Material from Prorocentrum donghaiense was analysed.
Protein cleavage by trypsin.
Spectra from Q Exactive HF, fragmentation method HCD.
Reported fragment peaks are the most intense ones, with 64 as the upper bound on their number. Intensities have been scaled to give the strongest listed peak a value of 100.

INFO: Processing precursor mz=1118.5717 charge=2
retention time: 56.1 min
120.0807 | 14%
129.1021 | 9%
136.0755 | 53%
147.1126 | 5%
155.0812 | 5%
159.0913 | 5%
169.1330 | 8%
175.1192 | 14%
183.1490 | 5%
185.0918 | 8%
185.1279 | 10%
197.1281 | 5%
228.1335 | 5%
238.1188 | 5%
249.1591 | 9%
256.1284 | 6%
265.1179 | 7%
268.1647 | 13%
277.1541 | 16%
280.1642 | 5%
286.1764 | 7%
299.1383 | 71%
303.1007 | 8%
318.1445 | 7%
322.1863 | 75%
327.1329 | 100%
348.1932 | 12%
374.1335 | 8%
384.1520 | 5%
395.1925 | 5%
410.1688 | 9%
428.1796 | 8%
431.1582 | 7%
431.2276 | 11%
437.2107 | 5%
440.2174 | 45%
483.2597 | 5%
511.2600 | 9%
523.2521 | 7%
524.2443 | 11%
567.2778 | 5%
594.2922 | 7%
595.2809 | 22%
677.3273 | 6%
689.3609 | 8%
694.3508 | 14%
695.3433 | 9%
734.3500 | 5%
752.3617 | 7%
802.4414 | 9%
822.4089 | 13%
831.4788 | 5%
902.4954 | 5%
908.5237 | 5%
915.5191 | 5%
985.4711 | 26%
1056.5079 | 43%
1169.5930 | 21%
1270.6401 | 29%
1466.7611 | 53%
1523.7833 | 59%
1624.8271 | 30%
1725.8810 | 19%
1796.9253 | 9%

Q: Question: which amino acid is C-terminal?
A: Arginine, R.

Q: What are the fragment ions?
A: 175.12 -> y1; 322.19 -> y2; 437.21 -> y3; 524.24 -> y4; 595.28 -> y5; 694.35 -> y6; 822.41 -> y7; 985.47 -> y8; 1056.51 -> y9; 1169.59 -> y10; 1270.64 -> y11; 1466.76 -> y13; 1523.78 -> y14; 1624.83 -> y15; 1725.88 -> y16; 1796.93 -> y17; 327.13 -> b2; 440.22 -> b3; 677.33 -> y6-17; 594.29 -> b5-18; 695.34 -> b6-18; 752.36 -> b7-18; 299.14 -> a2; 155.08 -> internal GP; 169.13 -> internal PV-28; 185.13 -> internal LA; 197.13 -> internal PV; 228.13 -> internal QV; 238.12 -> internal TGP-18; 249.16 -> internal YL-28; 256.13 -> internal TGP; 268.16 -> internal LAT-18; 277.15 -> internal YL; 286.18 -> internal LAT; 348.19 -> internal YLA; 120.08 -> imm F; 136.08 -> imm Y

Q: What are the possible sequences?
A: YYLATTGPVTIAYQVASDFR
Confidence in the match: confident, 99%